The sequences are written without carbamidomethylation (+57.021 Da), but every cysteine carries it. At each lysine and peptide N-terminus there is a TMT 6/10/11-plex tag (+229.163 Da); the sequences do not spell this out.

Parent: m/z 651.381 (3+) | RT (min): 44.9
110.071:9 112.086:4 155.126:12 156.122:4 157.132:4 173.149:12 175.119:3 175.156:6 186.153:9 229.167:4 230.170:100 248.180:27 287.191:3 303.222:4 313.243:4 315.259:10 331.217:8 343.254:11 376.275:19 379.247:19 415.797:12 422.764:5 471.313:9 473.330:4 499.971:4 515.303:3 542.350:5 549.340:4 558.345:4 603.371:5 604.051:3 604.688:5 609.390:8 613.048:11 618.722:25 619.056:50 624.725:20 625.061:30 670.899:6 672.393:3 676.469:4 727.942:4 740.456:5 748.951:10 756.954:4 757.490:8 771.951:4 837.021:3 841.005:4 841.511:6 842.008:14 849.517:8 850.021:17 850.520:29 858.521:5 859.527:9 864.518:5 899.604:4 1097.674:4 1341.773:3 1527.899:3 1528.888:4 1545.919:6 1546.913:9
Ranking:
1) LQAKES[Phospho]PQRK, probability 0.99
Chemical formula: C74[13C]12H150N20[15N]3O25P
Theoretical neutral mass: 1951.1224 Da
Cleavages seen: 6 of 9
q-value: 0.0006
Protein: WD repeat-containing protein 43 (WDR43, Q15061)
Residues the ladder does not order: E5-S6, P7-R9
Fragment annotation:
y1: 376.28
y4: 757.49
y4^2: 379.25
b1: 343.25
b2: 471.31
b3: 542.35
b4: 899.60
y4-NH3: 740.46
b6-H3PO4: 1097.67
b6-H3PO4^2: 549.34
a1: 315.26
p-H3PO4^3: 618.72
immonium R-NH3: 112.09
whole tag: 230.17
p-H3PO4^3+i: 619.06

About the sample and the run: Derived from Homo sapiens. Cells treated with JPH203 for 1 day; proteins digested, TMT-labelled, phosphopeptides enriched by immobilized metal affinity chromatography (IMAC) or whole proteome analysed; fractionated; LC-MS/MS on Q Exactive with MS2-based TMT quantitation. Recorded for this sample: strain: HuCCT1; material: biliary tract cancer cells; extract: IMAC phosphopeptide enrichment. Enzymatic digestion was performed using trypsin. The mass spectrometer used for acquisition was Q Exactive.